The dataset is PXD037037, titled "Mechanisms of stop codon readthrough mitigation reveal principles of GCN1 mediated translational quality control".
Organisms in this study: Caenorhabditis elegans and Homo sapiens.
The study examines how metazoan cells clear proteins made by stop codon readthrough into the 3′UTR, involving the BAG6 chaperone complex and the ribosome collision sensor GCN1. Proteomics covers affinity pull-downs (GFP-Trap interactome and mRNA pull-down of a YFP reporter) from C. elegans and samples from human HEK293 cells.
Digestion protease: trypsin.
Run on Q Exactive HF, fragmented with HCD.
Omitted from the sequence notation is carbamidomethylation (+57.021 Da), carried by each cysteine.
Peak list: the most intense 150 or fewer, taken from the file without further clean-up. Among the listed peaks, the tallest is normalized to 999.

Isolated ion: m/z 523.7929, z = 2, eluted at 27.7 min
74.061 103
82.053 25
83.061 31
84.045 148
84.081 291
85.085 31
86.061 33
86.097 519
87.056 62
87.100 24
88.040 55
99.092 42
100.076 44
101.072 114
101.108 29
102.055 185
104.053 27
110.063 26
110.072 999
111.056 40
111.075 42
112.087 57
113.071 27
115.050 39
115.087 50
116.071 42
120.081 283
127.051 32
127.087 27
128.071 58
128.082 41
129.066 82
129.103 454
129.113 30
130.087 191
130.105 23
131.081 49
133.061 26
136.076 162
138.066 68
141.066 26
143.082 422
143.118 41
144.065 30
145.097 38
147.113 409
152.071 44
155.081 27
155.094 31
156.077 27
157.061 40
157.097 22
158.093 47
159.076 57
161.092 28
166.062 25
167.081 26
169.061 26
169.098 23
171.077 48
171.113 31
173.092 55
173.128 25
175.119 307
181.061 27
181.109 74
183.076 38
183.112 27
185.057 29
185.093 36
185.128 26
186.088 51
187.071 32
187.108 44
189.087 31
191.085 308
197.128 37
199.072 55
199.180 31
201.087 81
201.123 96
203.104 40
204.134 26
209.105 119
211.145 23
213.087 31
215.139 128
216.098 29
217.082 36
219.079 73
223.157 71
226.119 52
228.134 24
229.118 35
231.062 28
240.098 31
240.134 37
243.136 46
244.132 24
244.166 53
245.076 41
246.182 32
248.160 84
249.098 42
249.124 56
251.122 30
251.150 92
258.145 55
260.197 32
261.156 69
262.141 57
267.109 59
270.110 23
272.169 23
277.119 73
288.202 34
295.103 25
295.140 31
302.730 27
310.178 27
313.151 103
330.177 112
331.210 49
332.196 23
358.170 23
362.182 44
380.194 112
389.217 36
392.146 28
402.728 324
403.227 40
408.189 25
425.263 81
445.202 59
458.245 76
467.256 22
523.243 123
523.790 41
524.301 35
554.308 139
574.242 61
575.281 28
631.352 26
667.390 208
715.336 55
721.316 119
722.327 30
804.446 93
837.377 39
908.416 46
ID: LEHLEHIR
Posterior probability: 99%
Intensity explained: 32%
Bonds covered: 6 of 7
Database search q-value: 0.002
Organism: Caenorhabditis elegans
Neutral mass: 1045.571 Da
Peak labels: immonium E-H2O 84.045; immonium L/I 86.097; immonium L/I isotope 87.100; immonium E 102.055; immonium H 110.072; immonium H isotope 111.075; immonium R-NH3 112.087; immonium R 129.113; y1-NH3 158.093; y1 175.119; a2 215.139; b2 243.136; y2 288.202; b3-H2O 362.182; b3 380.194; y6++ 402.728; y6++ isotope 403.227; y3 425.263; y7-H2O++ 458.245; precursor++ 523.790; y4 554.308; y5 667.390; y6 804.446